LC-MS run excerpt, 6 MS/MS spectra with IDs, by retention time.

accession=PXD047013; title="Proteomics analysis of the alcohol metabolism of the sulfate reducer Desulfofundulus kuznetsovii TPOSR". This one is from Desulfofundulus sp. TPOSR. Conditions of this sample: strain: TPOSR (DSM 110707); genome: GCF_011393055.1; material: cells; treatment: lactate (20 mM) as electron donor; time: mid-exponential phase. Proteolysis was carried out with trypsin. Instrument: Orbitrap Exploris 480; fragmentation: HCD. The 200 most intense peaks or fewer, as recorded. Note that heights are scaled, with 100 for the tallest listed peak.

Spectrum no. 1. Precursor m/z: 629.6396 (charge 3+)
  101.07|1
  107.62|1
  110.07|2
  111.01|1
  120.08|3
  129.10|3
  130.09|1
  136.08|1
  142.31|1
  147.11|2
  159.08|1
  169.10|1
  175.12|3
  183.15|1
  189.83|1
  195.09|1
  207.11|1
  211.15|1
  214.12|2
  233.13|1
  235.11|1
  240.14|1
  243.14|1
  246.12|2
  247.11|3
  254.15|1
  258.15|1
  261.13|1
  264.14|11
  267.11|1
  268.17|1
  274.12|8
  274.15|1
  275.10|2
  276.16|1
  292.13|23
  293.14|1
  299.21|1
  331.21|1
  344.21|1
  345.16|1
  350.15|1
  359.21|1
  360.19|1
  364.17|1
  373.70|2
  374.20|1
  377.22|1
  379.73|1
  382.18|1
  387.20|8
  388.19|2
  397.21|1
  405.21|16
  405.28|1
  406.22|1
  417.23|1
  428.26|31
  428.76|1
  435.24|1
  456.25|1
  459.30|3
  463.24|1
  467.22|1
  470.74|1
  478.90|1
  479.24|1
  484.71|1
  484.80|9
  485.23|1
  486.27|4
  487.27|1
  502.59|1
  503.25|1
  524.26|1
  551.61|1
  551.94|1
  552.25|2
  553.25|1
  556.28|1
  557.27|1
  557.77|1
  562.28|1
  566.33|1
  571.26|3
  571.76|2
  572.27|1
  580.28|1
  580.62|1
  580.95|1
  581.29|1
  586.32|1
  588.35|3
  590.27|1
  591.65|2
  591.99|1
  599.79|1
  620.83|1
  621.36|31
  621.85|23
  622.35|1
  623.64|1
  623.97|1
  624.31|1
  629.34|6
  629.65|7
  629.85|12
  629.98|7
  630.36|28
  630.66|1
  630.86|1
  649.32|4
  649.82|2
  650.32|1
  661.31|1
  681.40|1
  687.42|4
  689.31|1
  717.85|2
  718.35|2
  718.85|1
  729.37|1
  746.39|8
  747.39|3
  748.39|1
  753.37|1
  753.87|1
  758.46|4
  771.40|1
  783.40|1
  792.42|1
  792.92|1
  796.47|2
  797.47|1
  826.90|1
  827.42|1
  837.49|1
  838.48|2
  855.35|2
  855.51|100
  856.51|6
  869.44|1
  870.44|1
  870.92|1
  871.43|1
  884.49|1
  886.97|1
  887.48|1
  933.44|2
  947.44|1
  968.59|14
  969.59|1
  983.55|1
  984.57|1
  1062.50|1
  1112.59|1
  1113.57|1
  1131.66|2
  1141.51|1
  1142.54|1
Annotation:
175.12  y1
486.27  y4
746.39  y6
373.70  y6++
470.74  y8++
717.85  y13++
753.37  y14++
826.90  y15++
551.61  y15+++
580.62  y16+++
235.11  b2
382.18  b3
590.27  b5
947.44  b9
1141.51  b11
571.26  b11++
364.17  b3-H2O
207.11  a2
562.28  a5
623.64  precursor-H2O+++
110.07  H immonium
120.08  F immonium
136.08  Y immonium
374.20  y6++ isotope
487.27  y4 isotope
551.94  y15+++ isotope
571.76  b11++ isotope
580.95  y16+++ isotope
581.29  y16+++ 2nd isotope
623.97  precursor-H2O+++ isotope
624.31  precursor-H2O+++ 2nd isotope
718.35  y13++ isotope
718.85  y13++ 2nd isotope
747.39  y6 isotope
748.39  y6 2nd isotope
753.87  y14++ isotope
Plausible peptides:
1) FSFAHGGKDGHPYPVDR [fairly confident, 90%]
Likely also present: QYIPAVEKGVR, 2+, precursor 630.36. Ions: b2 292.13, y3 331.21, b3 405.21, y4 459.30, y5 588.35, y6 687.42, y7 758.46, y8 855.51, y9 968.59, y10 1131.66

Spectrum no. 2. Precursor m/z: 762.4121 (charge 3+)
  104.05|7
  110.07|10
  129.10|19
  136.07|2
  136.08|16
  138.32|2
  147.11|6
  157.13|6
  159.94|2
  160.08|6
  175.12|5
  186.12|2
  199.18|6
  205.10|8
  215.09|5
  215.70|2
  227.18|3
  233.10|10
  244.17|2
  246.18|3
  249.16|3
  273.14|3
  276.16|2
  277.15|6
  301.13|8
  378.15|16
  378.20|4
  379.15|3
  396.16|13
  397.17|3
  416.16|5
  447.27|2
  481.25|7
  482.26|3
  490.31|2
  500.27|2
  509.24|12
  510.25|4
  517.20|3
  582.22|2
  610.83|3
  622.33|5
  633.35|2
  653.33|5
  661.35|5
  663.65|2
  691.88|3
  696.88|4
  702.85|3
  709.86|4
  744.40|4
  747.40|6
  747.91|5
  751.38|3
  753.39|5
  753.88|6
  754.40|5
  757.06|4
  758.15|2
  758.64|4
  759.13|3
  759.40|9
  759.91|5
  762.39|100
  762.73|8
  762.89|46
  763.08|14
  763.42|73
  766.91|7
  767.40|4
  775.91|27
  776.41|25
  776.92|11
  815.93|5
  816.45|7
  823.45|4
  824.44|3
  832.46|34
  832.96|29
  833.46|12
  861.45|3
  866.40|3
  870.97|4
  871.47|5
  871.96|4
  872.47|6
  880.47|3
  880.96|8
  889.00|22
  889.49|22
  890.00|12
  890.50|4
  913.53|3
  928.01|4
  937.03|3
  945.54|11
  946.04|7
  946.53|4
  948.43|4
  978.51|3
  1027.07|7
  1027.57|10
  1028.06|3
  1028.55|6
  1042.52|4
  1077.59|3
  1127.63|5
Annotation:
147.11  y1
246.18  y2
490.31  y4
913.53  y8
1028.55  y9
1127.63  y10
661.35  y12++
696.88  y13++
747.40  y14++
775.91  y15++
832.46  y16++
889.00  y17++
945.54  y18++
1027.07  y19++
1077.59  y20++
233.10  b2
396.16  b3
509.24  b4
622.33  b5
129.10  y1-H2O
766.91  y15-H2O++
823.45  y16-H2O++
880.47  y17-NH3++
937.03  y18-NH3++
215.09  b2-H2O
378.15  b3-H2O
946.53  b9-H2O
205.10  a2
481.25  a4
186.12  internal GK
199.18  internal LI-CO
227.18  internal LI
249.16  internal YL-CO
277.15  internal YL
378.20  internal TYL
104.05  M immonium
110.07  H immonium
136.08  Y immonium
379.15  b3-H2O isotope
397.17  b3 isotope
510.25  b4 isotope
747.91  y14++ isotope
767.40  y15-H2O++ isotope
776.41  y15++ isotope
776.92  y15++ 2nd isotope
832.96  y16++ isotope
833.46  y16++ 2nd isotope
889.49  y17++ isotope
890.00  y17++ 2nd isotope
890.50  y17++ 3rd isotope
946.04  y18++ isotope
1027.57  y19++ isotope
Plausible peptides:
1) MTYLIIGTAGHVDHGKTMLVK [confident, 99%]

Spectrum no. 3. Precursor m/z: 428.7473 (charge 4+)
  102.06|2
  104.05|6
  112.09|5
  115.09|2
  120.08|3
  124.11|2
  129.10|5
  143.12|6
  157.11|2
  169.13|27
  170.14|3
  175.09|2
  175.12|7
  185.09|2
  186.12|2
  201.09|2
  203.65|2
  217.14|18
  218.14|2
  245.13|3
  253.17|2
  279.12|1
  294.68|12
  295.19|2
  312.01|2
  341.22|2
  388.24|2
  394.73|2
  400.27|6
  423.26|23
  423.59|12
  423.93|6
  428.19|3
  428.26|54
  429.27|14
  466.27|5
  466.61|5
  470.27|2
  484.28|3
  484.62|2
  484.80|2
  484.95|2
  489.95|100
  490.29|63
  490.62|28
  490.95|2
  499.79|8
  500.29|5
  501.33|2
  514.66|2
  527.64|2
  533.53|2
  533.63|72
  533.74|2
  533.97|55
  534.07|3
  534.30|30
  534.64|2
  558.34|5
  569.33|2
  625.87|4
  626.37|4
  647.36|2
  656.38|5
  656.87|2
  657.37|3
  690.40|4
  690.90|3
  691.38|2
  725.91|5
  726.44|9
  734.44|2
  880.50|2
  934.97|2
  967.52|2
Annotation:
175.12  y1
388.24  y3
501.33  y4
294.68  y5++
394.73  y7++
499.79  y9++
423.26  y11+++
466.27  y12+++
734.44  y13++
489.95  y13+++
533.63  y14+++
245.13  b2
691.38  b13++
157.11  y1-H2O
569.33  y10-NH3++
625.87  y11-NH3++
690.40  y12-NH3++
725.91  y13-NH3++
217.14  a2
201.09  internal AE
470.27  internal AELR
102.06  E immonium
104.05  M immonium
112.09  R-NH3 immonium
218.14  a2 isotope
295.19  y5++ isotope
423.59  y11+++ isotope
423.93  y11+++ 2nd isotope
466.61  y12+++ isotope
490.29  y13+++ isotope
490.62  y13+++ 2nd isotope
490.95  y13+++ 3rd isotope
500.29  y9++ isotope
533.97  y14+++ isotope
534.30  y14+++ 2nd isotope
534.64  y14+++ 3rd isotope
626.37  y11-NH3++ isotope
690.90  y12-NH3++ isotope
Plausible peptides:
1) LMAELRPLAESLGRR [confident, 99%]

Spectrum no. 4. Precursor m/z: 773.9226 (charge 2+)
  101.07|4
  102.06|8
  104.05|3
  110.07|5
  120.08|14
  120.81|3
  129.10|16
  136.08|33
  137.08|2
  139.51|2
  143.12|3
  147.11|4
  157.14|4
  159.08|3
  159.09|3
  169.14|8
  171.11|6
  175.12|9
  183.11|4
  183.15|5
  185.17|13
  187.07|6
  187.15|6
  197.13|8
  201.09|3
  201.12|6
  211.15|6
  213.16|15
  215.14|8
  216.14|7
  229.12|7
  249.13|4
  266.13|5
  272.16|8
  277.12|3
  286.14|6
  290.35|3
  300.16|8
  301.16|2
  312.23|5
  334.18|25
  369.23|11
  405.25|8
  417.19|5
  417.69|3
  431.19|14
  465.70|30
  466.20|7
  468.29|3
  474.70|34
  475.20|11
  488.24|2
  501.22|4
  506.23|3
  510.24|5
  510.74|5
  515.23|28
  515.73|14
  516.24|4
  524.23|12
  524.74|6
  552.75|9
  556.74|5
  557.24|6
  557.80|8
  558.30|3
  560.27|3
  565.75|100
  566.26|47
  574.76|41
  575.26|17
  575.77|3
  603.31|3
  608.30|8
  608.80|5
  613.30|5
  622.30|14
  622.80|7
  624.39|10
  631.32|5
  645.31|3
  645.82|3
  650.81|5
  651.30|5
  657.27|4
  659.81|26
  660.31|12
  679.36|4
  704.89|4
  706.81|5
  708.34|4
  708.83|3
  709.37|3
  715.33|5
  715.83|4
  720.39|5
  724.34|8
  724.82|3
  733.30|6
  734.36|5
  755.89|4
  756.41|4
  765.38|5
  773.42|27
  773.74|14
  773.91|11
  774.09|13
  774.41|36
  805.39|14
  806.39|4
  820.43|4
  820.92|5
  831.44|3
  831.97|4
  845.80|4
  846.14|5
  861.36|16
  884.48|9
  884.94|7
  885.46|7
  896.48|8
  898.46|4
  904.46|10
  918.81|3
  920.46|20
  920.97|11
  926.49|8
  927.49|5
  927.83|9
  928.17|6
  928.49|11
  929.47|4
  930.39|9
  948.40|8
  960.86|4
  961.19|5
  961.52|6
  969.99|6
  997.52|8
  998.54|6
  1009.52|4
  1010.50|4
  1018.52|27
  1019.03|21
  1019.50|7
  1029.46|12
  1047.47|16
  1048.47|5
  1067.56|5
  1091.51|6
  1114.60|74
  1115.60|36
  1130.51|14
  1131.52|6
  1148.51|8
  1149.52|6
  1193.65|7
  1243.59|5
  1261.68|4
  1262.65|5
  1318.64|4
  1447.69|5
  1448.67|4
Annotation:
175.12  y1
603.31  y5
734.36  y6
805.39  y7
904.46  y8
1114.60  y10
557.80  y10++
171.11  b2
334.18  b3
143.12  a2
102.06  E immonium
104.05  M immonium
136.08  Y immonium
137.08  Y immonium isotope
558.30  y10++ isotope
806.39  y7 isotope
1115.60  y10 isotope
Plausible peptides:
1) LGYVPLVAMEEVAR [confident, 99%]
Likely also present: EGEDIAAVIVEPVAGNMGVVPPR, 3+, precursor 773.74. Ions: b2 187.07, y3 369.23, y4 468.29, y6 624.39, b9 898.46, y9 926.49, b10 997.52, y12 1193.65

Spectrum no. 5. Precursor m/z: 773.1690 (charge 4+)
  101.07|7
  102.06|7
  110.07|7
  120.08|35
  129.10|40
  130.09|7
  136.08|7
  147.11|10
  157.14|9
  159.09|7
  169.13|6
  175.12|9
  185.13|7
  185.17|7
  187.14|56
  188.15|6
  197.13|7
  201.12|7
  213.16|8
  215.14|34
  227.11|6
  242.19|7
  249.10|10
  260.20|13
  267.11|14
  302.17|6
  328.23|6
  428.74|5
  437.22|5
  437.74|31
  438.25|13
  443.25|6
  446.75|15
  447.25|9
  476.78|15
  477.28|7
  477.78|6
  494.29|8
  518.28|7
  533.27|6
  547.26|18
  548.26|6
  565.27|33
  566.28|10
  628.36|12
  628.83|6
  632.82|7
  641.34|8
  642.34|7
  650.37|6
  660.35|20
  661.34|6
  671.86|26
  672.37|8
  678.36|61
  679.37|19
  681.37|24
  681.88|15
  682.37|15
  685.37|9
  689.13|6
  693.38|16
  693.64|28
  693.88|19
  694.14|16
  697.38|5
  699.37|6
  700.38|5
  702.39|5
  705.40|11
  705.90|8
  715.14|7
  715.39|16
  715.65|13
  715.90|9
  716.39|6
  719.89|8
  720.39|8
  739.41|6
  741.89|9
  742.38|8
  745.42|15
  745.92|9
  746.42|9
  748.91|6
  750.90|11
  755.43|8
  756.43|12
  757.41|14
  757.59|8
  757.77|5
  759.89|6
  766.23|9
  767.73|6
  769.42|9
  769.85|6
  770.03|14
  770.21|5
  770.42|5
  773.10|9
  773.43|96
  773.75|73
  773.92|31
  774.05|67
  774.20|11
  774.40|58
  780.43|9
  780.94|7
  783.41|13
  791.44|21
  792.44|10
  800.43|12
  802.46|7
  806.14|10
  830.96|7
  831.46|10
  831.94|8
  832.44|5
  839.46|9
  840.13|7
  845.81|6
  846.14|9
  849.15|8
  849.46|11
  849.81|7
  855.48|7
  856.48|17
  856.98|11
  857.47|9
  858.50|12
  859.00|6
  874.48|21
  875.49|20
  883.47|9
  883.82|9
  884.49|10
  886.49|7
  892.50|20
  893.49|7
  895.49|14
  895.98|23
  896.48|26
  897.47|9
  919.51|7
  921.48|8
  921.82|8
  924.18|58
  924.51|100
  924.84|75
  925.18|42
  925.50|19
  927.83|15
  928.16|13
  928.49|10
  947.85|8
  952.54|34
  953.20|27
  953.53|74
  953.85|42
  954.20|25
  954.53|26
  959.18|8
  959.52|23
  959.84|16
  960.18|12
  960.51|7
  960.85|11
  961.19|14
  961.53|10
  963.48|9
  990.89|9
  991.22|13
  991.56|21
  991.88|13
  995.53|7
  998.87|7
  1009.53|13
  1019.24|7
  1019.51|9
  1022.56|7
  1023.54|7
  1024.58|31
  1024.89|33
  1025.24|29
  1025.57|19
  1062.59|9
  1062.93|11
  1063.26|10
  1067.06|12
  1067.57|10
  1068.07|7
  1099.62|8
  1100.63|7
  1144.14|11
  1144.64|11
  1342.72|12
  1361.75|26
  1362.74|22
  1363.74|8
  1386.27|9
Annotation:
175.12  y1
628.36  y5
756.43  y7
855.48  y8
952.54  y9
476.78  y9++
1099.62  y10
831.94  y15++
895.98  y16++
839.46  y24+++
921.48  y26+++
959.18  y27+++
215.14  b2
328.23  b3
443.25  b4
650.37  b13++
800.43  b16++
682.37  y6-NH3
739.41  y7-NH3
1342.72  y12-NH3
671.86  y12-NH3++
197.13  b2-H2O
641.34  b13-H2O++
705.40  b14-H2O++
187.14  a2
102.06  E immonium
120.08  F immonium
188.15  a2 isotope
477.28  y9++ isotope
477.78  y9++ 2nd isotope
672.37  y12-NH3++ isotope
705.90  b14-H2O++ isotope
832.44  y15++ isotope
896.48  y16++ isotope
921.82  y26+++ isotope
1100.63  y10 isotope
Plausible peptides:
1) TILDMGGAEKLLGKGDMLFFPVGAPKPMR [fairly confident, 90%]
Likely also present: EHGLQIITLSPEEKAAWDKILKPIQDKYVEELK, 5+, precursor 773.23. Ions: y1 147.11, y2 260.20, b2 267.11, b4 437.22, y4 518.28, b5 565.27, b6 678.36, b7 791.44, b8 892.50

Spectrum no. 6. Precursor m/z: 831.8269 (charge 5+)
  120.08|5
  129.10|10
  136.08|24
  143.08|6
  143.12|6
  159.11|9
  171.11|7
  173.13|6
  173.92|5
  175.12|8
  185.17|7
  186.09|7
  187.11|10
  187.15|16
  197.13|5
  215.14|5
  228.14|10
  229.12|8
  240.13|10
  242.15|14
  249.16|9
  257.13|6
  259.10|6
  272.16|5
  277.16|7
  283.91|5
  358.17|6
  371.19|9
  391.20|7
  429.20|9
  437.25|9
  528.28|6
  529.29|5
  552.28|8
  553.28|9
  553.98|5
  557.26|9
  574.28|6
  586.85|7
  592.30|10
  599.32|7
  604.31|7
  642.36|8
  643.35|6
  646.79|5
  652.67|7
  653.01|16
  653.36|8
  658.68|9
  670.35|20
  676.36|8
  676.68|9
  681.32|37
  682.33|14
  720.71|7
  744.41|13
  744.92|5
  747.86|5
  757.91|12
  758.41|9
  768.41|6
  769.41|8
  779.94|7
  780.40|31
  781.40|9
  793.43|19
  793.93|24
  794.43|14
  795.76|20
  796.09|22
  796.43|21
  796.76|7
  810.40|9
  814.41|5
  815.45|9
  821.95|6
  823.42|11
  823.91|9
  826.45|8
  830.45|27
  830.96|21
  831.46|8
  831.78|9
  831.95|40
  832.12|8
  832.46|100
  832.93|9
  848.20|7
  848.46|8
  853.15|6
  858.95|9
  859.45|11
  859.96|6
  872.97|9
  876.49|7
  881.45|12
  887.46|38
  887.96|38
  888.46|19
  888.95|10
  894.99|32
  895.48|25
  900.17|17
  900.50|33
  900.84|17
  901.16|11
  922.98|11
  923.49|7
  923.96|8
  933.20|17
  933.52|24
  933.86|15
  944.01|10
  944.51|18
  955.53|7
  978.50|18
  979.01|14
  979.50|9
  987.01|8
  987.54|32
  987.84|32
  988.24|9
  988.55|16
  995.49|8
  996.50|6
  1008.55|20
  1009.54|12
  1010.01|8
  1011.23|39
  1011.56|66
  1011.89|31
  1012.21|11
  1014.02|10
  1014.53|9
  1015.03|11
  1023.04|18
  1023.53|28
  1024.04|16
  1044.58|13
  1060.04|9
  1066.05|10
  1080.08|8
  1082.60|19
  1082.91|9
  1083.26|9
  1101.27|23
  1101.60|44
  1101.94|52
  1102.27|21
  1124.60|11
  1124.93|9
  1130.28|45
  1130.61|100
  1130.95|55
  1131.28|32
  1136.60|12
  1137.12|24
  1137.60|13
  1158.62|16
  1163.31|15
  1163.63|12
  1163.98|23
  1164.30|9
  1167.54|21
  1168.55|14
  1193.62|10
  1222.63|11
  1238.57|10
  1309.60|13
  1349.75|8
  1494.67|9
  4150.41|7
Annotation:
175.12  y1
437.25  y3
552.28  y4
681.32  y5
780.40  y6
881.45  y7
995.49  y8
1167.54  y10
1238.57  y11
1309.60  y12
1494.67  y14
747.86  y14++
757.91  b15++
793.43  b16++
858.95  b17++
887.46  b18++
944.01  b19++
658.68  b20+++
1023.04  b21++
1136.60  b23++
795.76  b24+++
646.79  y12-NH3++
978.50  b20-H2O++
1014.02  b21-H2O++
173.13  a2
228.14  internal GAV
242.15  internal AVA
257.13  internal GQA
272.16  internal LSA
391.20  internal NLY
136.08  Y immonium
682.33  y5 isotope
758.41  b15++ isotope
781.40  y6 isotope
793.93  b16++ isotope
794.43  b16++ 2nd isotope
796.09  b24+++ isotope
796.43  b24+++ 2nd isotope
796.76  b24+++ 3rd isotope
859.45  b17++ isotope
859.96  b17++ 2nd isotope
887.96  b18++ isotope
888.46  b18++ 2nd isotope
944.51  b19++ isotope
979.01  b20-H2O++ isotope
1014.53  b21-H2O++ isotope
1015.03  b21-H2O++ 2nd isotope
1168.55  y10 isotope
Plausible peptides:
1) VTLVDKAAMDRSGAVAMGLSAINLYIGQAAGDNTVEDYVR [confident, 99%]